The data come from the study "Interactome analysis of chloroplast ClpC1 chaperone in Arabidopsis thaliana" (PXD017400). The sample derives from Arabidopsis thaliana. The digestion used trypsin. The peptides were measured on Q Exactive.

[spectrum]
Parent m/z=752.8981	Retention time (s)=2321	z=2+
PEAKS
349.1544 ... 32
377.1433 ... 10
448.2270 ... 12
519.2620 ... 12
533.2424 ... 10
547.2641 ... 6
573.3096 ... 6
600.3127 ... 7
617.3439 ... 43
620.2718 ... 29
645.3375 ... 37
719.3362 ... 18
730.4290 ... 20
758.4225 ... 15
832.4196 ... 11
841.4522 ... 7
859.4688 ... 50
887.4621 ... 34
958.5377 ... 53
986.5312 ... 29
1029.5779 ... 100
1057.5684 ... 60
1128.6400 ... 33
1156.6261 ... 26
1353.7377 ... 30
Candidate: GS[Formyl]GFVAVEIPFTPR
How sure: 0.15
Competing matches: [Formyl]-GSGFVAVEIPFTPR (prob. 0.10); GSGFVAVEIPFT[Formyl]PR (prob. 0.05)
The peaks do not settle the modification site.
Ion assignments, assuming the first:
a_4: 349.1544
b_4: 377.1433
y_5-NH3: 600.3127
y_5: 617.3439
y_6: 730.4290
y_7-H2O: 841.4522
y_7: 859.4688
y_8: 958.5377
y_9: 1029.5779
y_10: 1128.6400